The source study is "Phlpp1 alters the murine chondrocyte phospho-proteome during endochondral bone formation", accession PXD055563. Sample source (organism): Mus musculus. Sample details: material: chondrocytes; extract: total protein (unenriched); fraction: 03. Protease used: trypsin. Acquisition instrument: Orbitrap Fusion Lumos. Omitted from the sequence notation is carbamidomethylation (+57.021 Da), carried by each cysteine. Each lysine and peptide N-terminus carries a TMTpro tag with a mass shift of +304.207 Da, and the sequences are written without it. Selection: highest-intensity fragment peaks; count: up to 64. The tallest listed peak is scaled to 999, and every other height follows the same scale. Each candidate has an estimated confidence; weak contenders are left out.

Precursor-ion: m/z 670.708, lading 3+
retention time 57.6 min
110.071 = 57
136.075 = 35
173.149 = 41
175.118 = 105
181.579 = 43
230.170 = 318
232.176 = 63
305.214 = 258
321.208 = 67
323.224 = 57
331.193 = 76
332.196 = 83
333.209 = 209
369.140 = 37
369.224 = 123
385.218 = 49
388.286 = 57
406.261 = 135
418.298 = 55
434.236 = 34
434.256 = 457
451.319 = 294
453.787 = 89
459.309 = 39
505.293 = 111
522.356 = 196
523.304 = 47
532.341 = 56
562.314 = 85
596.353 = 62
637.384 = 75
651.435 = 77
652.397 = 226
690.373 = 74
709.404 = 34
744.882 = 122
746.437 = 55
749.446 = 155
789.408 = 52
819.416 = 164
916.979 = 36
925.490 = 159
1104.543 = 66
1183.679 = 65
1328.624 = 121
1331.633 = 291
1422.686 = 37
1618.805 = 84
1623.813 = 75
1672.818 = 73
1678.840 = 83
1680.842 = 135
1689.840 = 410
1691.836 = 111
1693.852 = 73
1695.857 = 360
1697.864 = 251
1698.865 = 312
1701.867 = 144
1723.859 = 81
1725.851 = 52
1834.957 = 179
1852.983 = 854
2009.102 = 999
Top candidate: EQQEVADRLDAK, 0.99
Modifications: only the fixed ones; Bonds covered: 8 of 11; Source protein: Serine hydrolase RBBP9 (Rbbp9, O88851); Residues: 145-156; Precursor neutral mass: 2009.102 Da; Order not fixed by the main ion series: V5-D7, R8-L9
Interpreted peaks:
  451.319 y1
  522.356 y2
  637.384 y3
  453.787 y5²⁺
  596.353 y8²⁺
  434.256 b1
  562.314 b2
  690.373 b3
  819.416 b4
  1104.543 b7
  744.882 b10²⁺
  406.261 a1
  305.214 tag ion